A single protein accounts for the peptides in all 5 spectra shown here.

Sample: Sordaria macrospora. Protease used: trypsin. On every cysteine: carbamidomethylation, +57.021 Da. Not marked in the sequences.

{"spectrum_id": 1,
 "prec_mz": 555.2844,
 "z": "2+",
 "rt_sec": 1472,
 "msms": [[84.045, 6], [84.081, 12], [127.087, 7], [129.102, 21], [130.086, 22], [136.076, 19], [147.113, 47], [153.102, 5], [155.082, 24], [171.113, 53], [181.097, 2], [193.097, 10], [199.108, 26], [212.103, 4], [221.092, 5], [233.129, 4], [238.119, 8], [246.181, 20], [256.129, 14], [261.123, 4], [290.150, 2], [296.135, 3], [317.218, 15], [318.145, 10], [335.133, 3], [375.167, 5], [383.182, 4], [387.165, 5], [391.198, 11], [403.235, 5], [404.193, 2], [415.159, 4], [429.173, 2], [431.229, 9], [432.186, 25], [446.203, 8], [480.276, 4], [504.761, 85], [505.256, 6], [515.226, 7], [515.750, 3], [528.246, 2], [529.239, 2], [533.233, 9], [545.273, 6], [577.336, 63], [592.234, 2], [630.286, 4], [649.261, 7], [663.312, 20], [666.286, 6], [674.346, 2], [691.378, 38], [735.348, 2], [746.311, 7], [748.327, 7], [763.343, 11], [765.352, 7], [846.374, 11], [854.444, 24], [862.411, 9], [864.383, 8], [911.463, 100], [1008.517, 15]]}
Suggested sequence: TPGYNPYAVK
Confidence in the match: 99%
Identified fragments: 84.081 immonium K-NH3, 127.087 PG-CO internal, 129.102 y1-H2O, 130.086 y1-NH3, 136.076 immonium Y, 147.113 y1, 155.082 PG internal, 171.113 a2, 181.097 b2-H2O, 193.097 GY-CO internal, 199.108 b2, 212.103 NP internal, 221.092 GY internal, 233.129 PY-CO internal, 238.119 b3-H2O, 246.181 y2, 256.129 b3, 261.123 PY internal, 317.218 y3, 318.145 PGY internal, 335.133 GYN internal, 375.167 YNP internal, 431.229 PYAV internal, 432.186 PGYN internal, 446.203 NPYA internal, 480.276 y4, 504.761 y9++, 515.226 b5-H2O, 529.239 PGYNP internal, 533.233 b5, 577.336 y5, 630.286 b6, 674.346 y6-NH3, 691.378 y6, 846.374 b8-H2O, 854.444 y7, 864.383 b8, 911.463 y8, 1008.517 y9

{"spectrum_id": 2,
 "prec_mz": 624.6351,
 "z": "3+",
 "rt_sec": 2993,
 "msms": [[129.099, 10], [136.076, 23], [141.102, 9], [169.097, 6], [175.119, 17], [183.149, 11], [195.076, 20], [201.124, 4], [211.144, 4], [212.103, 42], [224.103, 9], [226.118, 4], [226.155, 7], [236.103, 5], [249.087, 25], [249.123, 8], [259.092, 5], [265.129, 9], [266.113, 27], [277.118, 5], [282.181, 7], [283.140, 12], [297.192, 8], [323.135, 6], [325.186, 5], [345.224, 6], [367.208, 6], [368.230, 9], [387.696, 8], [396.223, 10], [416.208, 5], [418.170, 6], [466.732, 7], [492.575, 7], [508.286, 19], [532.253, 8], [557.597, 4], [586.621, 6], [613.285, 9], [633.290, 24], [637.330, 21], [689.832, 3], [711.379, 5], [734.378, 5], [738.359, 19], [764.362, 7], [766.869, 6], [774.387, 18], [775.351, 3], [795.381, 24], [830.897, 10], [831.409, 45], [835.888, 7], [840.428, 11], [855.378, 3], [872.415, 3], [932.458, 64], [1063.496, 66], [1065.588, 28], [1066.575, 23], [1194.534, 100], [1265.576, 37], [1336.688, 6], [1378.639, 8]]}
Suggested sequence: NPAGGPLAMMTGHEYAVR
Confidence in the match: 99%
Identified fragments: 136.076 immonium Y, 141.102 PA-CO internal, 169.097 PA internal, 175.119 y1, 183.149 PL-CO internal, 195.076 b2-NH3, 211.144 PL internal, 212.103 b2, 226.118 PAG internal, 265.129 b3-H2O, 266.113 b3-NH3, 282.181 PLA internal, 283.140 b3, 323.135 b4-NH3, 325.186 GGPL internal, 345.224 y3, 387.696 y6++, 416.208 y7++, 466.732 y8++, 508.286 y4, 532.253 y9++, 586.621 y17+++, 633.290 y11++, 637.330 y5, 689.832 y12++, 738.359 y13++, 766.869 y14++, 774.387 y6, 795.381 y15++, 830.897 y16++, 831.409 y7, 932.458 y8, 1063.496 y9, 1194.534 y10, 1265.576 y11

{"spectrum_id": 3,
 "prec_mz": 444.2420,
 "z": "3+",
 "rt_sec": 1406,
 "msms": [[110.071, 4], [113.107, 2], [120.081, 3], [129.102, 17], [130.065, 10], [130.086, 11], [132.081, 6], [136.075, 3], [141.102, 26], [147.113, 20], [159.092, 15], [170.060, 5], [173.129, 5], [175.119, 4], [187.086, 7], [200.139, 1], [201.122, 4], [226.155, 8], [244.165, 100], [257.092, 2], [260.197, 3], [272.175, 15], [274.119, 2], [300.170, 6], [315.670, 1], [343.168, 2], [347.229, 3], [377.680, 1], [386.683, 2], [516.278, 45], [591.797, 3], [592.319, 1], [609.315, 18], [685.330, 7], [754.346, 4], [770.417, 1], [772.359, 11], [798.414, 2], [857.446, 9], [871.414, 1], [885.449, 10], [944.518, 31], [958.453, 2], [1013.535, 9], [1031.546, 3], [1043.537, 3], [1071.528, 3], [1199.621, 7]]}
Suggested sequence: LWSPTRNESIK
Confidence in the match: 99%
Identified fragments: 129.102 y1-H2O, 130.086 y1-NH3, 147.113 y1, 159.092 immonium W, 173.129 SI-CO internal, 201.122 SI internal, 260.197 y2, 272.175 a2, 274.119 WS internal, 300.170 b2, 347.229 y3, 516.278 y9++, 609.315 y10++, 685.330 PTRNES internal, 944.518 y8, 1013.535 y9-H2O, 1031.546 y9, 1071.528 b9, 1199.621 y10-H2O

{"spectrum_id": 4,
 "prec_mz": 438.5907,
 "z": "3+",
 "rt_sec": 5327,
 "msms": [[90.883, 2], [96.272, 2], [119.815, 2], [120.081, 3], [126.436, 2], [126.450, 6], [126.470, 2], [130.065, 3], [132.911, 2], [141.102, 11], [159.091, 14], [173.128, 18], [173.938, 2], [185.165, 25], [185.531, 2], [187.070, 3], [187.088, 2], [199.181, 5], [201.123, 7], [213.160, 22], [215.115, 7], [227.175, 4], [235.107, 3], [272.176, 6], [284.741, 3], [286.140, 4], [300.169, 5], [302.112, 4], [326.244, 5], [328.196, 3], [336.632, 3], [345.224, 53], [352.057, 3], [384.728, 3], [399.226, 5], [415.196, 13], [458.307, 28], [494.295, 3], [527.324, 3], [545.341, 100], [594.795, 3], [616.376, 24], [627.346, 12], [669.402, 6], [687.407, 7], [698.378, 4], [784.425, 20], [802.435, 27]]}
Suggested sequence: VLLWDAASLLRG
Confidence in the match: 99%
Identified fragments: 159.091 immonium W, 173.128 SL-CO internal, 185.165 a2, 187.070 DA internal, 199.181 LL-CO internal, 201.123 SL internal, 213.160 b2, 215.115 y2-NH3, 227.175 LL internal, 272.176 LW-CO internal, 300.169 LW internal, 302.112 WD internal, 326.244 b3, 328.196 y3-NH3, 345.224 y3, 415.196 LWD internal, 458.307 y4, 527.324 y5-H2O, 545.341 y5, 616.376 y6, 627.346 b5, 669.402 y7-H2O, 687.407 y7, 698.378 b6, 784.425 y8-H2O, 802.435 y8

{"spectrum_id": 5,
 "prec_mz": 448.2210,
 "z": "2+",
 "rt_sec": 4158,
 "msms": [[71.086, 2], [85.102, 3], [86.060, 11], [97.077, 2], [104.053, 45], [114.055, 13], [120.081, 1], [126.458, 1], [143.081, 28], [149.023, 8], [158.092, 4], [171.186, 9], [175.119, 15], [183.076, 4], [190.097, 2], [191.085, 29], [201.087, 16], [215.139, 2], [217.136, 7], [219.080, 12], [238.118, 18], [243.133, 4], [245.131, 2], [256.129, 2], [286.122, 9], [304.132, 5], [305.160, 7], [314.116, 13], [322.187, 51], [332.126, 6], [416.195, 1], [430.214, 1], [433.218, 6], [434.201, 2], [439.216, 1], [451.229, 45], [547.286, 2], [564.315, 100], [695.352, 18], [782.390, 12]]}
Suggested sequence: (ac)-ASMLEFR
Confidence in the match: 99%
Identified fragments: 86.060 a1, 104.053 immonium M, 114.055 b1, 120.081 immonium F, 158.092 y1-NH3, 175.119 y1, 183.076 b2-H2O, 191.085 SM-CO internal, 201.087 b2, 215.139 LE-CO internal, 217.136 ML-CO internal, 219.080 SM internal, 243.133 LE internal, 245.131 ML internal, 304.132 a3, 305.160 y2-NH3, 314.116 b3-H2O, 322.187 y2, 332.126 b3, 433.218 y3-H2O, 434.201 y3-NH3, 439.216 prec-H2O++, 451.229 y3, 547.286 y4-NH3, 564.315 y4, 695.352 y5, 782.390 y6

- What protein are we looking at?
  Peroxin-7 (SMACR_00888, A0A8S8ZPW1).

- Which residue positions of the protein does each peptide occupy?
  ASMLEFR (2-8), TPGYNPYAVK (9-18), LWSPTRNESIK (133-143), NPAGGPLAMMTGHEYAVR (250-267), VLLWDAASLLRG (353-364).

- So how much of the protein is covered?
  58 of 364 amino acid residues (16%).